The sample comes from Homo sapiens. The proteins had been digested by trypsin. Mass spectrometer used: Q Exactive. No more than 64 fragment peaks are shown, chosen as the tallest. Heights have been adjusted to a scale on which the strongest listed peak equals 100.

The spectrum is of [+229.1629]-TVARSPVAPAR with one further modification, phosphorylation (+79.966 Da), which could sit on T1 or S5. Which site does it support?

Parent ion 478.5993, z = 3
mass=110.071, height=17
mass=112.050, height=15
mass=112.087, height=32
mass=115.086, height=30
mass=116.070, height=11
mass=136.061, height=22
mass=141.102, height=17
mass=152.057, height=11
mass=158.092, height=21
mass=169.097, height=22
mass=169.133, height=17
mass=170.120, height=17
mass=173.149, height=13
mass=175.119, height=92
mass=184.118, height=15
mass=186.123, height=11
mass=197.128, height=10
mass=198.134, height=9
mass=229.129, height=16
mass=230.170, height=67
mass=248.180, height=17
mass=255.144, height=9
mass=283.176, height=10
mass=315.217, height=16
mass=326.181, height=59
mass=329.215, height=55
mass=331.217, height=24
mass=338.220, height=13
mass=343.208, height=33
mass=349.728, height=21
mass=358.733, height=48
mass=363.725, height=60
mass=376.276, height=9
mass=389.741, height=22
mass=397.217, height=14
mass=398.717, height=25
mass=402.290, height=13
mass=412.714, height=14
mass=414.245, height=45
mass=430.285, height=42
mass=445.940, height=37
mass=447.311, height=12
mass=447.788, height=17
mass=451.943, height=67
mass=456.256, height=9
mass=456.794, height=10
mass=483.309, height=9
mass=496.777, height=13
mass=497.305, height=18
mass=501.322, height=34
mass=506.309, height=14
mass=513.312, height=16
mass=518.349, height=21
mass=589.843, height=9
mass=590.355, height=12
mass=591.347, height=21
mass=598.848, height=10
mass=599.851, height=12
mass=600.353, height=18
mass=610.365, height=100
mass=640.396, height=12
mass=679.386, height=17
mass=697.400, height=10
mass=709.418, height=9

The modification sits at S5, so the peptide is [+229.1629]-TVARS[+79.9663]PVAPAR. Fits S5, not T1: b4^2 at 329.215, b2 at 430.285 and b3 at 501.322.

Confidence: 0.99
Fragment annotation: 112.087 -> Imm-R-NH3, 141.102 -> AP-CO internal, 158.092 -> y1-NH3, 169.097 -> AP internal, 169.133 -> PV-CO internal, 175.119 -> y1, 197.128 -> PV internal, 229.129 -> y2-NH3, 230.170 -> intact tag, 326.181 -> y3-NH3, 329.215 -> b4^2, 331.217 -> b1, 343.208 -> y3, 363.725 -> b5-H3PO4^2, 397.217 -> y4-NH3, 402.290 -> a2, 412.714 -> b5^2, 414.245 -> y4, 430.285 -> b2, 445.940 -> precursor-H3PO4^3, 483.309 -> b3-H2O, 497.305 -> b8-H3PO4^2, 501.322 -> b3, 513.312 -> y5, 610.365 -> y6, 640.396 -> b4-NH3, 679.386 -> y7-H3PO4